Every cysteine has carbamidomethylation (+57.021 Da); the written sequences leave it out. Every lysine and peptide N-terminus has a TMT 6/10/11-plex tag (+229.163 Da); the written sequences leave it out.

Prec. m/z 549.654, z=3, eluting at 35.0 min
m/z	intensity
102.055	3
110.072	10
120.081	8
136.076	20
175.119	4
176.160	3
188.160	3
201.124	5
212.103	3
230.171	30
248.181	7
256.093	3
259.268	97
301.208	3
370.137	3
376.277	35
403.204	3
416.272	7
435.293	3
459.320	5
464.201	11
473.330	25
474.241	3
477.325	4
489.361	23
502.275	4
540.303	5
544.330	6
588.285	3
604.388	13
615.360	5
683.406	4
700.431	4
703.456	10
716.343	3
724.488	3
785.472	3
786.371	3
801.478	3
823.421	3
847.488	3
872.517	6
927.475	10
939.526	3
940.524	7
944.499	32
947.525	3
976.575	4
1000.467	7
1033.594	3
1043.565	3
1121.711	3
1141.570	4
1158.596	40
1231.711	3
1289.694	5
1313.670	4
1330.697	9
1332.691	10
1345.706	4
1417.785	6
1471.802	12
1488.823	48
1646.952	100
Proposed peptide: SVQREDVDIK
ID confidence: 99%
Calculated mass: 1645.9405 Da; Share of listed intensity explained: 45%; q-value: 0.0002; Stretches of unproven order: S1-V2, E5-D6
Peak annotations: 102.055 = Imm-E, 230.171 = intact tag, 376.277 = y1, 416.272 = b2, 489.361 = y2, 544.330 = b3, 604.388 = y3, 683.406 = b4-NH3, 700.431 = b4, 703.456 = y4, 927.475 = b6-NH3, 944.499 = b6, 947.525 = y6, 1043.565 = b7, 1141.570 = b8-NH3, 1158.596 = b8, 1646.952 = precursor

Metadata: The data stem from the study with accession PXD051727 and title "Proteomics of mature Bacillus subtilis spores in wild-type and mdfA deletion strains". Organism of origin: Bacillus subtilis PY79. Conditions of this sample: strain: PY79; material: mature spores; extract: high pH reversed-phase peptide fraction; fraction: 2. enzyme=trypsin. Acquired on Orbitrap Fusion.